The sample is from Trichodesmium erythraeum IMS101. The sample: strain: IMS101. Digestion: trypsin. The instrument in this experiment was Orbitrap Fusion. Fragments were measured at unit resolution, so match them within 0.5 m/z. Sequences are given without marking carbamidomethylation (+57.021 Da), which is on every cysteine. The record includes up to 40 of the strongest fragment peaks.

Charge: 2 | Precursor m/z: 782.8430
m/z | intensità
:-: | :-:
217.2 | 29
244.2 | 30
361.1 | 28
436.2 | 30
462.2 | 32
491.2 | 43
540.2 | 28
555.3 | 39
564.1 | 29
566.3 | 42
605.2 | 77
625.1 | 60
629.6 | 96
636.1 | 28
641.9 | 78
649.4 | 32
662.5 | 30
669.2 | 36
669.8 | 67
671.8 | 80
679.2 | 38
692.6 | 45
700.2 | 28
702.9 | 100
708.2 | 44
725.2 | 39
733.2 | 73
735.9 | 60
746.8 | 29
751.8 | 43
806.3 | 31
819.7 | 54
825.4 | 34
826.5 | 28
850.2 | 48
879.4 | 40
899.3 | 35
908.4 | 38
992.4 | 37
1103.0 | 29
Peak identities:
555.3  y4
725.2  y6
625.1  y10^2+
879.4  b8-H2O
First choice: QSTCAEYGIFM[+15.9949]NK
Reliability: 0.90
Modified residues: oxidation on M11
Precursor error: +1.1 ppm
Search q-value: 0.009
Protein match: Aminopyrimidine aminohydrolase (Tery_0300, Q119P5)
Protein positions: 99-111
Residues the ladder does not order: Q1-T3, C4-Y7, G8-I9, F10-K13